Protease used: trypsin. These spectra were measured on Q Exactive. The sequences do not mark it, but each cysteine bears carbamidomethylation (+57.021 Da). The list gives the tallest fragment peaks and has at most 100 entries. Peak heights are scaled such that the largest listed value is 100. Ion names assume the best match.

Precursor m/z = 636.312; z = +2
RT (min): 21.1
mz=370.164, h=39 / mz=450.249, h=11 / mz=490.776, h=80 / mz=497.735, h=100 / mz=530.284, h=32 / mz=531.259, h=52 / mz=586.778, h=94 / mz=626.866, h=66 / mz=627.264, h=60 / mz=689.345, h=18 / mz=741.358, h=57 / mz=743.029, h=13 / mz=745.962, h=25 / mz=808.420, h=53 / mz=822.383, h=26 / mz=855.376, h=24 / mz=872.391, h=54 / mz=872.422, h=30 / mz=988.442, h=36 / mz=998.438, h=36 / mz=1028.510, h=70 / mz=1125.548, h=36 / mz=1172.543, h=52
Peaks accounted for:
450.249: y4
741.358: y6 +QY
872.422: y7 +M
1172.543: y10 +GKD
586.778: y10++
531.259: b5
822.383: b7 +QY
855.376: y7-NH3
Proposed sequence: VGKDMQYFGAR
How sure: 90%
Modifications: none
Share of listed intensity explained: 33%
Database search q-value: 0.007
Residues the ladder does not order: G2-D4, Q6-Y7, F8-R11